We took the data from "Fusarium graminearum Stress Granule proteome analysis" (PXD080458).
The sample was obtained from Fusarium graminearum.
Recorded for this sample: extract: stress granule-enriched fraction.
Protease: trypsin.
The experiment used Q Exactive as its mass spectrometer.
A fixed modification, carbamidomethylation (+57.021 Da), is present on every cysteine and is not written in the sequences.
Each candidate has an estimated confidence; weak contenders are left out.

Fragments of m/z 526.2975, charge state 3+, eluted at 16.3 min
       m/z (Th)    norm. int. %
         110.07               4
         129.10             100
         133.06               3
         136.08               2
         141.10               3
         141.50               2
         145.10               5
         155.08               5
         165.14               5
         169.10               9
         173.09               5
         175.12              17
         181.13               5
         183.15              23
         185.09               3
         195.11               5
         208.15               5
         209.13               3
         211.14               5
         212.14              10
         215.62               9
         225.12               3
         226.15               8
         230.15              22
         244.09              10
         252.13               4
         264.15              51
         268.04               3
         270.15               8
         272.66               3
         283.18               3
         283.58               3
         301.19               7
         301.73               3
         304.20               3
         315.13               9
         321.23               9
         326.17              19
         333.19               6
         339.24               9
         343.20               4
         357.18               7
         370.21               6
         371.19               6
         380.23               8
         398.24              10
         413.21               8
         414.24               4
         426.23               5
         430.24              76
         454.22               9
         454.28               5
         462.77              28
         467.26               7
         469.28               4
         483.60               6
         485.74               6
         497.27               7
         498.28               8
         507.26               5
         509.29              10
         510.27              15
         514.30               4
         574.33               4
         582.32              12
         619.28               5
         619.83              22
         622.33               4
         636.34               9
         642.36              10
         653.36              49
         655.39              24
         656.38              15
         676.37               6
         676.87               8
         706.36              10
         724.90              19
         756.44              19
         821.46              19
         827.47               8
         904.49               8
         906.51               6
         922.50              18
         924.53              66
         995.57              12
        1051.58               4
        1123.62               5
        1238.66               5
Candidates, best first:
1. KPIDQAPATKPPSAR | 99%
Mods: none | Monoisotopic mass: 1575.8733 Da | Precursor error: -1.7 ppm | Explained intensity: 74% | Bonds covered: 13 of 14 | Observed mass: 1575.871 Da | Residues the ladder does not order: S13-A14
Peak labels: int AP-CO 141.10 | int AT-CO 145.10 | int AT-H2O 155.08 | int AP 169.10 | int AT 173.09 | y1 175.12 | int PI-CO 183.15 | int PP 195.11 | b2-H2O 208.15 | b2-NH3 209.13 | int PI 211.14 | int TK-H2O 212.14 | y4 2+ 215.62 | b2 226.15 | int TK 230.15 | int DQ 244.09 | int PAT-H2O 252.13 | y5 2+ 264.15 | int PAT 270.15 | int ATK-H2O 283.18 | int ATK 301.19 | int DQA 315.13 | b3-H2O 321.23 | int PID 326.17 | y3 333.19 | b3 339.24 | int IDQ 357.18 | y7-NH3 2+ 370.21 | int PATK 398.24 | y4-NH3 413.21 | y4 430.24 | y9 2+ 462.77 | y14 3+ 483.60 | y10 2+ 498.28 | y5-H2O 509.29 | y5-NH3 510.27 | b11 2+ 574.33 | b5 582.32 | y12 2+ 619.83 | b6-NH3 636.34 | b6 653.36 | y6 655.39 | y13 2+ 676.37 | y13 2+ isotope 676.87 | y14 2+ 724.90 | y7 756.44 | b8 821.46 | y8 827.47 | b9-H2O 904.49 | y9-H2O 906.51 | b9 922.50 | y9 924.53 | y10 995.57 | y11 1123.62 | y12 1238.66